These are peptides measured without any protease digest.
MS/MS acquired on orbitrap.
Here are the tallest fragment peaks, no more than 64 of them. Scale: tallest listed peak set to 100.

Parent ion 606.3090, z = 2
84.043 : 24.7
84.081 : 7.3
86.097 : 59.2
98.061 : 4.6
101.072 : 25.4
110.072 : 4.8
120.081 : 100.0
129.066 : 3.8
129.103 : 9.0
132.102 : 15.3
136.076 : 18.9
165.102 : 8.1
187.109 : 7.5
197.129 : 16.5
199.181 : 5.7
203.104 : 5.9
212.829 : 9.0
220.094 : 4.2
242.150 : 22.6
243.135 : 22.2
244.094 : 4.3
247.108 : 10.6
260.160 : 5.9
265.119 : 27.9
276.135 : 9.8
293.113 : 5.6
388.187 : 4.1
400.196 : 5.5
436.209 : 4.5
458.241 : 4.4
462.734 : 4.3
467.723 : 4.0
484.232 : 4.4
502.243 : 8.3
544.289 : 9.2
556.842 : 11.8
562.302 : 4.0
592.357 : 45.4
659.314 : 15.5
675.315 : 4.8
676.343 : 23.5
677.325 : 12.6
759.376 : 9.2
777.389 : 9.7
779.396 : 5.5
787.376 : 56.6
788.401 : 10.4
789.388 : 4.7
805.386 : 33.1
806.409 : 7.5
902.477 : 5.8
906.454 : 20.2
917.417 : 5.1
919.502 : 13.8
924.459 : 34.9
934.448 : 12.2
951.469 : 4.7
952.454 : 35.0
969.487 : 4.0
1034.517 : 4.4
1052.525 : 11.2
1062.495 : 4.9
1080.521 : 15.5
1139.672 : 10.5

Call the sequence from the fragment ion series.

Since the precursor at m/z 606.3090 has charge 2+, its neutral mass is 1210.603 Da.

y series, read from the C-terminus, beginning at water plus a proton (19.018):
y1 132.102: +113.084 = L/I
y2 260.160: +128.058 = Q
y? 806.409: +546.249 = a stretch of undetermined residues
y? 919.502: +113.093 = L/I
Beyond the last y ion, up to the whole peptide (MH+): 292.11 = a gap that fits E + Y (order open)

Stepping through the b ions from the N-terminus, beginning from a proton (1.007):
b2 293.113: +292.106 = a gap that fits E + Y (order open)
b4 562.302: +269.189 = a gap that fits L/I + R (order open)
b5 677.325: +115.023 = D
b6 805.386: +128.061 = Q
b7 952.454: +147.068 = F
b8 1080.521: +128.067 = Q
The gap from the last b ion to the whole peptide (MH+, less water) is 113.08, which corresponds to L/I

Joining the ladders at b 562.302 and y 806.409: 156.09 = R

Combined: [gap 292.106]LRDQFQL. These steps give only the mass of each gap. I and L are not distinguished.

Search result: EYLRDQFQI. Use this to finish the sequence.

- EY: calculated 292.106, observed 292.106
Peptide mass: 1210.598 Da (calculated).

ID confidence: almost certain, 99%
Interpreted peaks: 84.043 (imm. E-H2O), 86.097 (imm. L/I), 101.072 (imm. Q), 120.081 (imm. F), 132.102 (y1), 136.076 (imm. Y), 242.150 (y2-H2O), 243.135 (y2-NH3), 244.094 (internal DQ), 260.160 (y2), 265.119 (a2), 276.135 (internal QF), 293.113 (b2), 388.187 (b3-H2O), 400.196 (internal RDQ), 467.723 (b7-H2O^2), 544.289 (b4-H2O), 562.302 (b4), 659.314 (b5-H2O), 677.325 (b5), 777.389 (a6), 787.376 (b6-H2O), 788.401 (y6-H2O), 789.388 (y6-NH3), 805.386 (b6), 806.409 (y6), 902.477 (y7-NH3), 919.502 (y7), 924.459 (a7), 934.448 (b7-H2O), 952.454 (b7), 1052.525 (a8), 1062.495 (b8-H2O), 1080.521 (b8)